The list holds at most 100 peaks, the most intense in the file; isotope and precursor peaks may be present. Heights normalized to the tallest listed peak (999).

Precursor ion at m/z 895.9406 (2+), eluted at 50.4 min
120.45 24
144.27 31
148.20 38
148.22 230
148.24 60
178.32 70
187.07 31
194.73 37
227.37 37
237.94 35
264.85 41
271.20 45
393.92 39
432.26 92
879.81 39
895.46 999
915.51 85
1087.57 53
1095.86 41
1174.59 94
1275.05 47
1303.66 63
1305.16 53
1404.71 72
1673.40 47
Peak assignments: 432.26 (y4), 915.51 (y9), 1087.57 (y11), 1174.59 (y12), 1303.66 (y13), 1404.71 (y14)
Rank 1: SLGETESGDGVEVVGTVR
Assignment confidence: 90%
PTMs: none
Formula: C73H123N21O31
Mass error: -1.5 ppm
Bond coverage: 6 of 17
Precursor neutral mass: 1789.867 Da
Peptide ends: one end was not made by the enzyme
Residues the ladder does not order: S1-E4, G8-D9, G10-V14, G15-R18

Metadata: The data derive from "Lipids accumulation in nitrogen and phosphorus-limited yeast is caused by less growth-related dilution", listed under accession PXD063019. The study covers Yarrowia lipolytica and Rhodotorula toruloides. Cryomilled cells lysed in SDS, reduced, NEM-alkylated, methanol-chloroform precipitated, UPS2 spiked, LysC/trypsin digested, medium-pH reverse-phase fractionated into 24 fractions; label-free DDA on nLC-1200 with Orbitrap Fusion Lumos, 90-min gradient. Sample conditions: strain: IFO0880; material: cells; method: label-free data-dependent acquisition, Orbitrap Fusion Lumos. Protease for the digest: trypsin. Fragmentation by HCD.